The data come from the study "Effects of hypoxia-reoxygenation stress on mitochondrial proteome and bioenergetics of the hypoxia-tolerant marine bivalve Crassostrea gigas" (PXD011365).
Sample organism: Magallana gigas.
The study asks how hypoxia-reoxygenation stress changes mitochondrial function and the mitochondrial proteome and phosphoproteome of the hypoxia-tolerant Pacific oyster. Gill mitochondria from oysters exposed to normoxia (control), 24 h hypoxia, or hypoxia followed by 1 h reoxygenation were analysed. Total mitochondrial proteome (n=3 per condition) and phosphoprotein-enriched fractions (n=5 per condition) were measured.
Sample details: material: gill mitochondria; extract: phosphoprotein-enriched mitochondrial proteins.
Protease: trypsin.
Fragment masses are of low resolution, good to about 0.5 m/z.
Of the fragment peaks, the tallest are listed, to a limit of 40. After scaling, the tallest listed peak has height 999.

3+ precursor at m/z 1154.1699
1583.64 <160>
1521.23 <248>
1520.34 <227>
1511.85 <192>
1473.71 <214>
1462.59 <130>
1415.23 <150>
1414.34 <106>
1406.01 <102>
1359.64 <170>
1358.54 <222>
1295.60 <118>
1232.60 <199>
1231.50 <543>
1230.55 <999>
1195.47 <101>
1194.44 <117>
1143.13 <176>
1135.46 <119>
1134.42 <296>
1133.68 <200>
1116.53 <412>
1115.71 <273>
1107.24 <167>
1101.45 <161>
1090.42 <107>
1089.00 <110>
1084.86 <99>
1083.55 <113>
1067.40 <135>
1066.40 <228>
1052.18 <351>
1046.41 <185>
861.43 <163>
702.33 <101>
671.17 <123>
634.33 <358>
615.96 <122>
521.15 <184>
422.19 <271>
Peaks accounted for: 422.19 -> y3 | 521.15 -> y4 | 615.96 -> y11^2 | 634.33 -> y5 | 702.33 -> b6 | 861.43 -> y7 | 1046.41 -> y9 | 1052.18 -> b17^2 | 1066.40 -> b9 | 1067.40 -> b9 13C | 1083.55 -> y18^2 | 1133.68 -> y10 | 1134.42 -> y19^2 | 1194.44 -> b10 | 1195.47 -> b10 13C | 1230.55 -> y11 | 1231.50 -> y11 13C | 1295.60 -> b11 | 1358.54 -> y12 | 1359.64 -> y12 13C | 1414.34 -> b24^2 | 1473.71 -> y13 | 1520.34 -> b26^2 | 1583.64 -> b13
Likeliest peptide: NKDTQDSNYQTC(+57.02)QMC(+57.02)LDQPSGQNILVC(+57.02)SR
Chance of being right: 99%
Modifications: carbamidomethylation on C12, carbamidomethylation on C15 and carbamidomethylation on C27 | Formula: C137H222N44O53S4 | Error: -1.0 ppm | Cleavages seen: 14 of 28 | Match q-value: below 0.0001 | Observed mass: 3459.488 Da | Order taken from the database: N1-D6, S7-Y9, C12-Q13, M14-L16, G21-Q22, N23-I24, C27-R29